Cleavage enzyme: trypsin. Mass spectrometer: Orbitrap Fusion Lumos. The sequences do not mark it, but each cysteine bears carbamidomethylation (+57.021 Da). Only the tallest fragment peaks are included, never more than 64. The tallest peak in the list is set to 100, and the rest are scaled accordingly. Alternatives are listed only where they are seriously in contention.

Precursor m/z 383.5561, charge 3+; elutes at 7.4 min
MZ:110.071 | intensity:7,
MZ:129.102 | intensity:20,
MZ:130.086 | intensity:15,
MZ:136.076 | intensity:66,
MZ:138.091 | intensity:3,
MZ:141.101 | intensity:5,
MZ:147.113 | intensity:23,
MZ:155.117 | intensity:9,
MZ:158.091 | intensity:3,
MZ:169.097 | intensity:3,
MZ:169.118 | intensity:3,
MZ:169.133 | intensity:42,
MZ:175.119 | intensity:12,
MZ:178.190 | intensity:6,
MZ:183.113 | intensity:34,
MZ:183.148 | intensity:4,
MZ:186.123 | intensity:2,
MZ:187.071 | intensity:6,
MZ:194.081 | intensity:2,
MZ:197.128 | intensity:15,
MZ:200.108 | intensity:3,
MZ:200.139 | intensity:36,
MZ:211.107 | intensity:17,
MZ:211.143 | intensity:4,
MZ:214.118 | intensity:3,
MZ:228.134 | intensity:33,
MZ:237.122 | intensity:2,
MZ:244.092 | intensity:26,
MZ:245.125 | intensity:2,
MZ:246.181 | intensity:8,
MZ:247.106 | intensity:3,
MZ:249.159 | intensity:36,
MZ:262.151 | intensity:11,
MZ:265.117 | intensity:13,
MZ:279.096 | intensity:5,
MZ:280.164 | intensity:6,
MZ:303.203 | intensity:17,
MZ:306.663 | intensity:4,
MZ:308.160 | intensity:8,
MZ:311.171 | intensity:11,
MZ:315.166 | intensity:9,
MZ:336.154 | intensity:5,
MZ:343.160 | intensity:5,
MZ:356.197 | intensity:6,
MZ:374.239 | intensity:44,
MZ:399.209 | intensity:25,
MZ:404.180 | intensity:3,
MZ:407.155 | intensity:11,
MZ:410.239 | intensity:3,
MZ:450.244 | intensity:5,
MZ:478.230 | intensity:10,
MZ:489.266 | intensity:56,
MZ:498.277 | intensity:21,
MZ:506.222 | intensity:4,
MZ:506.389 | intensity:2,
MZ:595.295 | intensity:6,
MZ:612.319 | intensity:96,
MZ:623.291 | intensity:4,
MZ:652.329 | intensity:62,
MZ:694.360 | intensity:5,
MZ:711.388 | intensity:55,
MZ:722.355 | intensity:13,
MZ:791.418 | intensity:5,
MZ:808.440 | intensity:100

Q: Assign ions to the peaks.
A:
- y7, 808.440
- y5, 612.319
- y6, 711.388
- int PV-CO, 169.133
- a2, 200.139
- b2, 228.134
- y3, 399.209
- y4, 498.277
- b2-NH3, 211.107
- int PV, 197.128
- y1, 175.119
- y2, 262.151
- int PVN, 311.171
- immonium H, 110.071
- y5-NH3, 595.295
- y6 2+, 356.197
- y6-NH3, 694.360
- int VNVH, 450.244
- y7-NH3, 791.418
- y5 2+, 306.663
- int LP, 211.143
- int LP-CO, 183.148
- y3 2+, 200.108
- y1-NH3, 158.091
- int VN, 214.118
- int PVNV, 410.239
- y2-NH3, 245.125
- int VN-CO, 186.123

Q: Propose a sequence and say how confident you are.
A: LNLPVNVHSR - 0.99

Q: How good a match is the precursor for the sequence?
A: m/z (calc) = 383.5560; error = +0.2 ppm.

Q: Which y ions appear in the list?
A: y1, y2, y3, y4, y5, y6 and y7.

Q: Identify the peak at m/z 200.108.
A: The peak at m/z 200.108 is assigned to y3 2+, which represents the last 3 residues (HSR), charge 2+.

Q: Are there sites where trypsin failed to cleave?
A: No missed sites.